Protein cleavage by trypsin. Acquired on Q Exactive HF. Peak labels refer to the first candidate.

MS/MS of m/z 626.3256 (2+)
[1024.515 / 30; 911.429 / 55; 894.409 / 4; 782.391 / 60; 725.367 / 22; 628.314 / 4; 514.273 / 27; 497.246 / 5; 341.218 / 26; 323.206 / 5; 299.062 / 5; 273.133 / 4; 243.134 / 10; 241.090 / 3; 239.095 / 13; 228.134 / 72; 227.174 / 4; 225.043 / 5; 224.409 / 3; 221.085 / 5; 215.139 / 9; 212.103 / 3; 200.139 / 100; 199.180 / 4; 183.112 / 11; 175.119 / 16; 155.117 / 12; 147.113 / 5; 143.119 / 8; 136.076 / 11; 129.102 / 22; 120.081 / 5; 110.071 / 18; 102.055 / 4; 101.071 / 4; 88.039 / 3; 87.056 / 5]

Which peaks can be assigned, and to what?
175.119 [y1+ +R], 514.273 [y4+ +PNQ], 628.314 [y5+ +N], 725.367 [y6+ +P], 782.391 [y7+ +G], 911.429 [y8+ +E], 1024.515 [y9+ +I], 228.134 [b2+ +NL], 341.218 [b3+ +I], 497.246 [y4-NH3+], 894.409 [y8-NH3+], 323.206 [b3-H2O+], 87.056 [a1+], 200.139 [a2+], 199.180 [LI-CO internal], 212.103 [PN internal], 215.139 [IE-CO internal], 227.174 [LI internal], 243.134 [IE internal], 101.071 [Imm-Q], 102.055 [Imm-E]

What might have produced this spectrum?
NLIEGPNPNQR
Confidence: very strong